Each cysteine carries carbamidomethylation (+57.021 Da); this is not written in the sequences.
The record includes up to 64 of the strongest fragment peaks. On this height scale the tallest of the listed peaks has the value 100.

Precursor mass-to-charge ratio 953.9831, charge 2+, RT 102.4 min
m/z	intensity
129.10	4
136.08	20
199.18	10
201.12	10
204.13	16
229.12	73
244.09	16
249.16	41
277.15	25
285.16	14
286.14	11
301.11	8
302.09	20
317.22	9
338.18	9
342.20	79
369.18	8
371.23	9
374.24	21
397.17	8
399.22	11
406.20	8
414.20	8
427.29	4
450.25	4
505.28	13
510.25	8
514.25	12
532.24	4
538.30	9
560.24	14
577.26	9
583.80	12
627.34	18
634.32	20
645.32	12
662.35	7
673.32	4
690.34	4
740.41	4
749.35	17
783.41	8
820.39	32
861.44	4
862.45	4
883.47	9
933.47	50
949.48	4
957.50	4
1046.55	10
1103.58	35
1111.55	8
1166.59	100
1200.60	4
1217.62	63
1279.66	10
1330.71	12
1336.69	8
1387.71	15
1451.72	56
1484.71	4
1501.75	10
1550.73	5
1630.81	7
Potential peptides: {"LYENGINGILADEMGLGK": "secure"}
Precursor mass error: +0.5 ppm | Intensity explained: 48% | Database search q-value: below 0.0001 | Stretches of unproven order: L1-Y2, G17-K18
Matched peaks: 129.10 y1-H2O+, 136.08 immonium Y, 204.13 y2+, 244.09 EN internal, 249.16 a2+, 277.15 b2+, 285.16 NGI internal, 301.11 ENG internal, 317.22 y3+, 374.24 y4+, 406.20 b3+, 414.20 ENGI internal, 505.28 y5+, 560.24 b5-NH3+, 577.26 b5+, 634.32 y6+, 662.35 a6+, 673.32 b6-NH3+, 690.34 b6+, 749.35 y7+, 820.39 y8+, 933.47 y9+, 1046.55 y10+, 1103.58 y11+, 1200.60 y12-NH3+, 1217.62 y12+, 1330.71 y13+, 1387.71 y14+, 1501.75 y15+, 1630.81 y16+

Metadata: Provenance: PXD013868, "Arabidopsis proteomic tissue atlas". The sample originates from Arabidopsis thaliana. Sample details: strain: Columbia-0; genotype: wild type. The protease used was trypsin. Mass spectrometer Q Exactive HF, fragmentation HCD.